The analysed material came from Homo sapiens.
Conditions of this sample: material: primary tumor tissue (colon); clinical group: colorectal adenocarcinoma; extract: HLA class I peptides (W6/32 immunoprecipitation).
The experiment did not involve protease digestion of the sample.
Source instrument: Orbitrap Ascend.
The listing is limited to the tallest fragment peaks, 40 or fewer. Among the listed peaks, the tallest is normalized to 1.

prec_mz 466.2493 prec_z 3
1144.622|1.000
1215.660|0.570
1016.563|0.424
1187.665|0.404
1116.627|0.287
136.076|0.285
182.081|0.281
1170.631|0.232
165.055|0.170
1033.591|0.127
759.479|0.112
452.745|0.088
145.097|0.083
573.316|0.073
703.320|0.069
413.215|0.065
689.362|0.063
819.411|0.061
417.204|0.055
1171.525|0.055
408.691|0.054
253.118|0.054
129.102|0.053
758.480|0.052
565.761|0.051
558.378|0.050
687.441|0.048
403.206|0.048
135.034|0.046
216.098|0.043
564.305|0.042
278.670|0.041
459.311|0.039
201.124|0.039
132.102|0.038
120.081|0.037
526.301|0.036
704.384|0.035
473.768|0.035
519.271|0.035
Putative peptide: RKRDFELAQAY 0.90
Mods: none | Chemical formula: C62H97N19O18 | Calculated monoisotopic mass: 1395.7259 Da | Error: +0.1 ppm | Share of listed intensity explained: 64% | Bonds covered: 4 of 10 | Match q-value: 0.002
Marked peaks: F immonium at 120.081, Y immonium at 136.076, y1 at 182.081, y2 at 253.118, b4^2 at 278.670, b9-NH3^2 at 564.305, b8 at 1016.563, a9 at 1116.627, b9 at 1144.622, a10 at 1187.665, b10 at 1215.660